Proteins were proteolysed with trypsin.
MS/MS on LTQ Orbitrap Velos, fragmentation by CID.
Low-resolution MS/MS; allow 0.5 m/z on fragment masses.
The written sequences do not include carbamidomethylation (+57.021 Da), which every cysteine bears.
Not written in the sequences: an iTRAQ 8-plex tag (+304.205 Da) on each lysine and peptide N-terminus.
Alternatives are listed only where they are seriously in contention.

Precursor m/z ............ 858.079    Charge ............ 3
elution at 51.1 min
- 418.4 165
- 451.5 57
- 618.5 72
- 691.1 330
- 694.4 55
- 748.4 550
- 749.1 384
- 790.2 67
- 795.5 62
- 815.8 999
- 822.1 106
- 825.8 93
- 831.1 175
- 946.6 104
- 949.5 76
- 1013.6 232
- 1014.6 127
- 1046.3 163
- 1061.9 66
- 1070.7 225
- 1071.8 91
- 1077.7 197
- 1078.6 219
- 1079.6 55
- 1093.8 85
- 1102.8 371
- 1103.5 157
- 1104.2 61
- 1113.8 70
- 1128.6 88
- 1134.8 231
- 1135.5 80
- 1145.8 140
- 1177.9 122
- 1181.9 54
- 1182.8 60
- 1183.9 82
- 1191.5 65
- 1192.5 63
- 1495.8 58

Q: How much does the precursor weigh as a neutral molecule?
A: 2571.215 Da [(m/z − 1.00728) × 3].

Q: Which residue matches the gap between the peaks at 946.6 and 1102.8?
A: Here the gap is 156.2, a match for arginine (R) with its residue mass of 156.1.

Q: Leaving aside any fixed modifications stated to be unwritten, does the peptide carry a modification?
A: Yes. The peptide carries the following: oxidation on M11 and oxidation on M15.

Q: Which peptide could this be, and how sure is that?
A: LAEQAERYDDM(+15.99)ATCM(+15.99)K - 0.99

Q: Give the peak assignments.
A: 418.4 -> b1, 451.5 -> y1, 618.5 -> b3, 691.1 -> b9(2+), 748.4 -> b10(2+), 822.1 -> b11(2+), 946.6 -> b6, 1061.9 -> b15(2+), 1077.7 -> y6, 1102.8 -> b7, 1495.8 -> b10

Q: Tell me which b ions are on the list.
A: b1, b3, b6, b7, b9, b10, b11 and b15.